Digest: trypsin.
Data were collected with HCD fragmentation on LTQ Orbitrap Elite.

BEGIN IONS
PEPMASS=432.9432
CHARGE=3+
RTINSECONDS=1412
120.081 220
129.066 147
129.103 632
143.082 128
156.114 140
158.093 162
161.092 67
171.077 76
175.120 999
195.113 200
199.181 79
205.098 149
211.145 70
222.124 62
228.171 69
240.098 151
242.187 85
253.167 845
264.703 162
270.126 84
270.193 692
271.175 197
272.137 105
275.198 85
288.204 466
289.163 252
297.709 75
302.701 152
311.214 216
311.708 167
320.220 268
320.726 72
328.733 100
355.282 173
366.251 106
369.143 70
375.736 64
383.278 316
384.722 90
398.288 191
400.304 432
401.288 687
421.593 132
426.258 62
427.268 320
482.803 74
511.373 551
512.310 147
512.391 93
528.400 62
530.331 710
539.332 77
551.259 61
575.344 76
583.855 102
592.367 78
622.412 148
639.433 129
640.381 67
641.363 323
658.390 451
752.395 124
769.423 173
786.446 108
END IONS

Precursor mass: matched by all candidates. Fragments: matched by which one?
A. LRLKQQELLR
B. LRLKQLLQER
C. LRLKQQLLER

Candidate A. Number of matched b and y ions: 12 for A, 9 for B and 10 for C.

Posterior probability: 99%
Peak annotations:
175.120	y1
288.204	y2
401.288	y3
530.331	y4
658.390	y5
786.446	y6
592.367	y9 2+
270.193	b2
383.278	b3
511.373	b4
639.433	b5
320.220	b5 2+
158.093	y1-NH3
271.175	y2-NH3
640.381	y5-H2O
641.363	y5-NH3
769.423	y6-NH3
384.722	y6-H2O 2+
583.855	y9-NH3 2+
253.167	b2-NH3
366.251	b3-NH3
622.412	b5-NH3
311.214	b5-H2O 2+
311.708	b5-NH3 2+
375.736	b6-NH3 2+
355.282	a3
427.268	precursor-NH3 3+
242.187	internal LK
398.288	internal RLK